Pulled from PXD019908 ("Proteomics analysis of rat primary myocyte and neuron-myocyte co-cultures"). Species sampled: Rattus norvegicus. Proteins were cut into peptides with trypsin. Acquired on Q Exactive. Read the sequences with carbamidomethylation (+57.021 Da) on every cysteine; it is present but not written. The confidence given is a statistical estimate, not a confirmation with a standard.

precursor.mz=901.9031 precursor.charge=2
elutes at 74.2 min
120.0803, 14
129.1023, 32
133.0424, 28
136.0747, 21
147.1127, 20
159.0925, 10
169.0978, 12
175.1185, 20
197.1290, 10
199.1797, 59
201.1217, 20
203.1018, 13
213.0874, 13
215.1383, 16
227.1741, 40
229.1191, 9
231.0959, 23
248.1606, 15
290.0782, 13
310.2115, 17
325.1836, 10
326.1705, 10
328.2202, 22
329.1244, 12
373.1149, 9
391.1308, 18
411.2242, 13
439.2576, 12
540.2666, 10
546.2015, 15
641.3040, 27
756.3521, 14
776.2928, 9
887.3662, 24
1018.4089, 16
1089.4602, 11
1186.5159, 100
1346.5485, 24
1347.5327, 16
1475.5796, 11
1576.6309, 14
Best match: LLTECPAMMDTEYTK [0.99]
Monoisotopic mass: 1801.7936 Da
Matched intensity: 84%
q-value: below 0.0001
From protein: Exportin-2 (Cse1l, A0ABK0L107)
Measured neutral mass: 1801.792 Da
Stretches of unproven order: none
Explained peaks: [(1186.5159, "y10"), (199.1797, "a2"), (227.1741, "b2"), (129.1023, "y1-H2O"), (133.0424, "imm(C(cam))"), (641.3040, "y5"), (887.3662, "y7"), (1346.5485, "y11"), (231.0959, "internal TE"), (328.2202, "b3"), (136.0747, "imm(Y)"), (147.1127, "y1"), (391.1308, "internal TEC"), (310.2115, "b3-H2O"), (1018.4089, "y8"), (215.1383, "internal LT"), (248.1606, "y2"), (546.2015, "internal PAMMD"), (756.3521, "y6"), (1576.6309, "y13"), (203.1018, "internal TE-CO"), (213.0874, "internal TE-H2O"), (411.2242, "y3"), (290.0782, "internal EC"), (169.0978, "internal PA"), (439.2576, "b4-H2O"), (1475.5796, "y12"), (1089.4602, "y9"), (540.2666, "y4"), (197.1290, "internal LT-H2O"), (373.1149, "internal TEC-H2O")]